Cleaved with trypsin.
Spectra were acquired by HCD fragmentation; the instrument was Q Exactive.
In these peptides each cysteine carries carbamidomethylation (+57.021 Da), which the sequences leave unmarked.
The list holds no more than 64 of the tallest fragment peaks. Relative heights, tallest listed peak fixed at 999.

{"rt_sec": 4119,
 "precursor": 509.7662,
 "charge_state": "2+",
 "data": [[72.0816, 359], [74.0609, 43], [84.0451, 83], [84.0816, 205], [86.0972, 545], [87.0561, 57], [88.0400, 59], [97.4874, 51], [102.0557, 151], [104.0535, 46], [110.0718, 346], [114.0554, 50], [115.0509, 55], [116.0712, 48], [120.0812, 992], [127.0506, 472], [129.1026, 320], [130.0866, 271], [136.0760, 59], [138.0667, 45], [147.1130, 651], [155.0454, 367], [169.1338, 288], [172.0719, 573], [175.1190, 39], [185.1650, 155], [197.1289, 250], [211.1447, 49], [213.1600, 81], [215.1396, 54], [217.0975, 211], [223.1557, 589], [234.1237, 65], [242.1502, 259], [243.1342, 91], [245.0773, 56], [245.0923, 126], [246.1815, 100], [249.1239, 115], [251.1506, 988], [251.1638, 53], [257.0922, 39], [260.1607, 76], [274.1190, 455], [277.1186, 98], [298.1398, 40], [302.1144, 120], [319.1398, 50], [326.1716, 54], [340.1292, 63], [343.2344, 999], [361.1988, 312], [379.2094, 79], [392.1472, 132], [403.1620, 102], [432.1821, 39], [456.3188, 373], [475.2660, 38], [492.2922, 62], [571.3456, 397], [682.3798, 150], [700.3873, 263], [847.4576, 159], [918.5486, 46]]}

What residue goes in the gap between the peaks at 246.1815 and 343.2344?
Measured gap 97.0529 versus residue mass 97.0528: a match to proline (P).

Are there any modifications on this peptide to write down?
Nope.

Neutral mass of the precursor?
Neutral mass = 2 × (m/z − 1.00728) = 1017.518 Da.

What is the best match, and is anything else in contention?
GNFEDLPVK, confident, 99%

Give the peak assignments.
72.08 (immonium V) | 84.05 (immonium E-H2O) | 84.08 (immonium K-NH3) | 86.10 (immonium L/I) | 87.06 (immonium N) | 88.04 (immonium D) | 102.06 (immonium E) | 120.08 (immonium F) | 129.10 (y1-H2O) | 130.09 (y1-NH3) | 147.11 (y1) | 155.05 (b2-NH3) | 169.13 (int(PV-CO)) | 172.07 (b2) | 197.13 (int(PV)) | 211.14 (int(LP)) | 245.08 (int(ED)) | 246.18 (y2) | 249.12 (int(FE-CO)) | 277.12 (int(FE)) | 302.11 (b3-NH3) | 319.14 (b3) | 326.17 (int(DLP)) | 343.23 (y3) | 392.15 (int(FED)) | 456.32 (y4) | 571.35 (y5) | 682.38 (y6-H2O) | 700.39 (y6) | 847.46 (y7)